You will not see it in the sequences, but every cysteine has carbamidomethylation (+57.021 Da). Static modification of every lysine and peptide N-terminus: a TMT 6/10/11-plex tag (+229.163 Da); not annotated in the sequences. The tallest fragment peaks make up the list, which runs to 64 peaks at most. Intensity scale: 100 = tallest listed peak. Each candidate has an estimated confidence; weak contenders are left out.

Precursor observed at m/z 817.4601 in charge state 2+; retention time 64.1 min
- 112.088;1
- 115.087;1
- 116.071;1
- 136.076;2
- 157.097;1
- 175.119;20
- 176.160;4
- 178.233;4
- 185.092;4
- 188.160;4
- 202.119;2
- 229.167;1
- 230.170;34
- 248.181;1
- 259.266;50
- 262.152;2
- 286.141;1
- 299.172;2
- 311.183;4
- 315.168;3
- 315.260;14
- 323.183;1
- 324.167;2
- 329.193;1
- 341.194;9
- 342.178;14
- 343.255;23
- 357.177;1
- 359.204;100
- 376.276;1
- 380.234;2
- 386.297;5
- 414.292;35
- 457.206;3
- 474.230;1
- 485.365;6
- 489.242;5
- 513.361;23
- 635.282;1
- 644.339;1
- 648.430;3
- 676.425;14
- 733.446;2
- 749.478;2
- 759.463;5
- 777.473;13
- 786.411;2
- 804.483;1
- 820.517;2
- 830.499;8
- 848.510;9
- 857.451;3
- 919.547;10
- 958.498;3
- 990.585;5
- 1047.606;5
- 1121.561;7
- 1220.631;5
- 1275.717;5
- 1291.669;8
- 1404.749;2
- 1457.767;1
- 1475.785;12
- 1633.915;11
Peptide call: LAVYTAAAGIDPSR (99%)
PTMs: only the fixed ones | Precursor mass error: +1.1 ppm | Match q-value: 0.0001
Annotated peaks:
- 112.088;1 [immonium R-NH3]
- 115.087;1 [unassigned]
- 116.071;1 [unassigned]
- 136.076;2 [immonium Y]
- 157.097;1 [PS-CO internal]
- 175.119;20 [y1]
- 176.160;4 [unassigned]
- 178.233;4 [unassigned]
- 185.092;4 [PS internal]
- 188.160;4 [unassigned]
- 202.119;2 [unassigned]
- 229.167;1 [unassigned]
- 230.170;34 [tag ion]
- 248.181;1 [unassigned]
- 259.266;50 [unassigned]
- 262.152;2 [y2]
- 286.141;1 [GID internal]
- 299.172;2 [unassigned]
- 311.183;4 [unassigned]
- 315.168;3 [TAAA internal]
- 315.260;14 [a1]
- 323.183;1 [unassigned]
- 324.167;2 [unassigned]
- 329.193;1 [unassigned]
- 341.194;9 [y3-H2O]
- 342.178;14 [y3-NH3]
- 343.255;23 [b1]
- 357.177;1 [AGID internal]
- 359.204;100 [y3]
- 376.276;1 [unassigned]
- 380.234;2 [unassigned]
- 386.297;5 [a2]
- 414.292;35 [b2]
- 457.206;3 [y4-NH3]
- 474.230;1 [y4]
- 485.365;6 [a3]
- 489.242;5 [unassigned]
- 513.361;23 [b3]
- 635.282;1 [unassigned]
- 644.339;1 [y6]
- 648.430;3 [a4]
- 676.425;14 [b4]
- 733.446;2 [unassigned]
- 749.478;2 [a5]
- 759.463;5 [b5-H2O]
- 777.473;13 [b5]
- 786.411;2 [y8]
- 804.483;1 [unassigned]
- 820.517;2 [a6]
- 830.499;8 [b6-H2O]
- 848.510;9 [b6]
- 857.451;3 [y9]
- 919.547;10 [b7]
- 958.498;3 [y10]
- 990.585;5 [b8]
- 1047.606;5 [b9]
- 1121.561;7 [y11]
- 1220.631;5 [y12]
- 1275.717;5 [b11]
- 1291.669;8 [y13]
- 1404.749;2 [unassigned]
- 1457.767;1 [unassigned]
- 1475.785;12 [unassigned]
- 1633.915;11 [prec]

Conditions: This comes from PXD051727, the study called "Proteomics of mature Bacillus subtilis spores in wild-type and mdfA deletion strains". Sample: Bacillus subtilis PY79. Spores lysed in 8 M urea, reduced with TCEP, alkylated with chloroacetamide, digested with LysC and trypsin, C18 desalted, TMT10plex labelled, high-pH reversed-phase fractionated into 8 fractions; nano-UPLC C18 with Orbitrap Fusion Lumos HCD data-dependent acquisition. The sample: strain: PY79; material: mature spores; extract: high pH reversed-phase peptide fraction; fraction: 5. The digestion used trypsin.